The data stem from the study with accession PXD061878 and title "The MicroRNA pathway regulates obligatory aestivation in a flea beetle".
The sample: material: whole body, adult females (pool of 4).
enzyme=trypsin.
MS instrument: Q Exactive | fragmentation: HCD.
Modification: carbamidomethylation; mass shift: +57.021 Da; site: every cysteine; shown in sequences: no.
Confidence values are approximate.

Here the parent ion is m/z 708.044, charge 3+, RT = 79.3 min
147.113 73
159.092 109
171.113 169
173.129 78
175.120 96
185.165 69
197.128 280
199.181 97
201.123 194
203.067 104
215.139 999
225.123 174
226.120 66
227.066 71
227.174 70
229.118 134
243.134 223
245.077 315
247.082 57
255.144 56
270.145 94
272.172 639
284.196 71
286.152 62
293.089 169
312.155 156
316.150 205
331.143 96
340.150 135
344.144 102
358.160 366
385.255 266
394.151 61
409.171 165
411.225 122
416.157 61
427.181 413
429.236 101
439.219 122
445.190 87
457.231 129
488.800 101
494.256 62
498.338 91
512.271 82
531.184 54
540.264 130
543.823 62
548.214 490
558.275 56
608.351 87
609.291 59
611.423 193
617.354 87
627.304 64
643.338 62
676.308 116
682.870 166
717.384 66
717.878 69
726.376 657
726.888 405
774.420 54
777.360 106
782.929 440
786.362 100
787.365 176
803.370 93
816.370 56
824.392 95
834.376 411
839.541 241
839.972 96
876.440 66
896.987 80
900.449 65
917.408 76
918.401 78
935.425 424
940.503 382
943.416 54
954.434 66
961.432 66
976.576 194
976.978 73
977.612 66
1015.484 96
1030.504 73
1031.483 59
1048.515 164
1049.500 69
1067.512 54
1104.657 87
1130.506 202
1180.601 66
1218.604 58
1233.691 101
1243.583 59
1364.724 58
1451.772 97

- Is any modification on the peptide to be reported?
  Modifications to report: none.

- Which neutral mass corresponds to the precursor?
  The neutral mass is 2121.110 Da, from (m/z − 1.00728) × 3.

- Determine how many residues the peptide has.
  Number of residues: 18.

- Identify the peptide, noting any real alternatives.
  EISDLLSMEQHIDLIIPR 0.99

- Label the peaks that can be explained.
  173.129 -> internal IS-CO, 175.120 -> y1, 199.181 -> internal LL-CO, 201.123 -> internal IS, 203.067 -> internal SD, 215.139 -> a2, 225.123 -> b2-H2O, 227.174 -> internal LL, 229.118 -> internal DL, 243.134 -> b2, 255.144 -> y2-NH3, 272.172 -> y2, 312.155 -> b3-H2O, 316.150 -> internal ISD, 385.255 -> y3, 427.181 -> b4-H2O, 429.236 -> internal ISDL, 445.190 -> b4, 488.800 -> y8++, 498.338 -> y4, 540.264 -> b5-H2O, 543.823 -> y9-H2O++, 558.275 -> b5, 608.351 -> y10-H2O++, 611.423 -> y5, 617.354 -> y10++, 682.870 -> y11++, 717.384 -> y12-H2O++, 717.878 -> y12-NH3++, 726.376 -> y12++, 774.420 -> y13-NH3++, 782.929 -> y13++, 839.541 -> y7, 896.987 -> y15++, 940.503 -> y16++, 976.576 -> y8, 1104.657 -> y9, 1233.691 -> y10, 1364.724 -> y11, 1451.772 -> y12

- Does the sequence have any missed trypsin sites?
  No site was missed.

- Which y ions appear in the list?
  y1, y2, y3, y4, y5, y7, y8, y9, y10, y11, y12, y13, y15 and y16.

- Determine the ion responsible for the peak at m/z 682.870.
  The m/z 682.870 peak is y11++, meaning the last 11 residues (MEQHIDLIIPR), charge 2+.